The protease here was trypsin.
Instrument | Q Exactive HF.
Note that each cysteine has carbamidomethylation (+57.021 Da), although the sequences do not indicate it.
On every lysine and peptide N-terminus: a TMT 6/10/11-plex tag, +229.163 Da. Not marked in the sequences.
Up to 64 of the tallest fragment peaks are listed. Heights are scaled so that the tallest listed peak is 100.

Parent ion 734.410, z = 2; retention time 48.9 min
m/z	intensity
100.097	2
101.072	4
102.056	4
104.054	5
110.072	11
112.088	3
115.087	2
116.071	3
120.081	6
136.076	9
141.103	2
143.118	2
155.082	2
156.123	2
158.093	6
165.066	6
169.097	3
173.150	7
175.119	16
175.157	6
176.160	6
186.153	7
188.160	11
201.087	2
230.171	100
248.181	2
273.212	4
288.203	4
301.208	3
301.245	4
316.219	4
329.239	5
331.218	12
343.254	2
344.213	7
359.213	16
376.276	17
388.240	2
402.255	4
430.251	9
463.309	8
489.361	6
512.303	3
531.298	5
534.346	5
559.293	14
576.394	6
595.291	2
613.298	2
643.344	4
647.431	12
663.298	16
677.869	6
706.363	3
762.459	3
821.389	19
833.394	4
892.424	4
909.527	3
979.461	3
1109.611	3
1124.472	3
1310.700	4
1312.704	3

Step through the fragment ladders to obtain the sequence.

The precursor at m/z 734.410, charge 2+, has a neutral mass of 1466.805 Da.

y series read C-terminus first; origin at water plus a proton (19.018):
y2 489.361: +470.343 = a gap that could be K(+229.16) + L/I
y3 576.394: +87.033 = S
y4 647.431: +71.037 = A
y5 762.459: +115.028 = D
y6 909.527: +147.068 = F
y8 1109.611: +200.084 = a gap that could be A + E
Last y -> MH+ (whole peptide): 358.20 = E with the terminal +229.16

b series read N-terminus first; origin at a proton (1.007):
b1 359.213: +358.206 = E with the terminal +229.16
b2 430.251: +71.038 = A
b3 559.293: +129.042 = E
b4 706.363: +147.070 = F
b5 821.389: +115.026 = D
b6 892.424: +71.035 = A
b7 979.461: +87.037 = S
Beyond the last b ion, up to the whole peptide (MH+, less water): 470.34 = a gap that could be K(+229.16) + L/I

Putting the steps together: EAEFDAS[470.343]. This is not a full sequence.

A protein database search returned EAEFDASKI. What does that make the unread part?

470.343 = K[TMT6plex]I (calculated 470.342)
Whole peptide: calculated 1466.802 Da, measured 1466.805.

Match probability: 99%
Explained peaks: 489.36 y2 | 576.39 y3 | 647.43 y4 | 762.46 y5 | 909.53 y6 | 1109.61 y8 | 359.21 b1 | 430.25 b2 | 559.29 b3 | 706.36 b4 | 821.39 b5 | 892.42 b6 | 979.46 b7 | 331.22 a1 | 402.26 a2 | 531.30 a3 | 102.06 E immonium | 120.08 F immonium | 230.17 cleaved tag